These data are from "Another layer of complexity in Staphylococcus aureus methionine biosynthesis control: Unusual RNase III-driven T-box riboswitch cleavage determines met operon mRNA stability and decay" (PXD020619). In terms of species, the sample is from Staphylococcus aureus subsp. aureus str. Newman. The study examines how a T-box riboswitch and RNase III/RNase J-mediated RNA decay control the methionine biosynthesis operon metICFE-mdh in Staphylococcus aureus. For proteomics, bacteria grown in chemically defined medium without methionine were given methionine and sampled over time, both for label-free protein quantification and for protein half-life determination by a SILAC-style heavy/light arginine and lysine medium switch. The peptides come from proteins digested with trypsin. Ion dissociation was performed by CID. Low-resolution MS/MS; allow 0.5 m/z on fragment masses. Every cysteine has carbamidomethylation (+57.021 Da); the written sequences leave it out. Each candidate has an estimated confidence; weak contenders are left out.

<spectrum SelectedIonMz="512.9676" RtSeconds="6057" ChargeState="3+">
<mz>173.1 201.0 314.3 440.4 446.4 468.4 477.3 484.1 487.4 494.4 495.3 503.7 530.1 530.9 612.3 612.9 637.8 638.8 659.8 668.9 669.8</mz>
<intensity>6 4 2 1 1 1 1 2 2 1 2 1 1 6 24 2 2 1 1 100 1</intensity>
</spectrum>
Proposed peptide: SLLYSGIILHDIGK(+8) - 90%
Monoisotopic mass: 1535.8803 Da; Precursor mass error: +0.4 ppm; From protein: Cmp binding factor 1 (NWMN_1734, A0A0H3KHB0); Taxon: Staphylococcus aureus; Measured neutral mass: 1535.881 Da
Assigned peaks: 668.9 y12(2+) | 612.3 y11(2+) | 173.1 a2 | 530.9 y10(2+) | 201.0 b2